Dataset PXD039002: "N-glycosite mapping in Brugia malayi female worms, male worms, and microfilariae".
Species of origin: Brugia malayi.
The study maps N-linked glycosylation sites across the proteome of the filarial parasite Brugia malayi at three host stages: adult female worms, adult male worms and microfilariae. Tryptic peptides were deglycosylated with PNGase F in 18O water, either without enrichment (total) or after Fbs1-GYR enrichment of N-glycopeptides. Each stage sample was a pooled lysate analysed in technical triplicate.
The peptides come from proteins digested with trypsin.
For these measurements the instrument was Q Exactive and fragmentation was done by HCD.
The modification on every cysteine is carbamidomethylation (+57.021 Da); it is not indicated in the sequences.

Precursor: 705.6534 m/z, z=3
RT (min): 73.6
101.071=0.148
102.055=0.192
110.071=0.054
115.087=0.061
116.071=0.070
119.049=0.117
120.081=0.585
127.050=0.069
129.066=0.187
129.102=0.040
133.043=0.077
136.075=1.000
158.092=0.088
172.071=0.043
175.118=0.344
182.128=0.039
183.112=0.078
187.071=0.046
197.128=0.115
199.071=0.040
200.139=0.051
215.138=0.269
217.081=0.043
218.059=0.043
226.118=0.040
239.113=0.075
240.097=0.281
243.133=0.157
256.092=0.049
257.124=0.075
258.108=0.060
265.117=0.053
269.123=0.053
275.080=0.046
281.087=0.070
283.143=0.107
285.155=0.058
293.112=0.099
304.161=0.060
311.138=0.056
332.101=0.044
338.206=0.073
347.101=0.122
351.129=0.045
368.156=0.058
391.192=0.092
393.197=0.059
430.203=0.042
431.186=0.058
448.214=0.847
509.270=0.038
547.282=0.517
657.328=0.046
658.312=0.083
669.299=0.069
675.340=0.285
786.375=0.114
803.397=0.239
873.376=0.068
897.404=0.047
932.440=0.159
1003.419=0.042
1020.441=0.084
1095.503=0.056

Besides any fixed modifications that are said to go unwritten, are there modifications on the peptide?
Negative.

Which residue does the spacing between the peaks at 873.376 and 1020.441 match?
The interval measures 147.065 and matches phenylalanine (F), residue mass 147.068.

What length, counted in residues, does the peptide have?
18 residues in total.

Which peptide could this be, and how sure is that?
ELLGNCGEFYEQQVGSER
Estimated probability: 99%

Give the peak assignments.
101.071 immonium Q; 102.055 a1; 120.081 immonium F; 133.043 immonium C(cam); 136.075 immonium Y; 158.092 y1-NH3; 172.071 int(GN); 175.118 y1; 187.071 int(GE); 199.071 int(SE-H2O); 215.138 a2; 217.081 int(SE); 218.059 int(CG); 240.097 int(EQ-H2O); 243.133 b2; 257.124 int(QQ); 258.108 int(EQ); 265.117 int(YE-CO); 275.080 int(NC); 283.143 int(FY-CO); 285.155 int(LGN); 293.112 int(YE); 304.161 y2; 311.138 int(FY); 332.101 int(GNC); 338.206 b3-H2O; 347.101 int(CGE); 391.192 y3; 393.197 y7-H2O²⁺; 430.203 y4-H2O; 431.186 y4-NH3; 448.214 y4; 509.270 b5-H2O; 547.282 y5; 657.328 y6-H2O; 658.312 y6-NH3; 669.299 b6-H2O; 675.340 y6; 786.375 y7-NH3; 803.397 y7; 873.376 b8; 932.440 y8; 1003.419 b9-NH3; 1020.441 b9; 1095.503 y9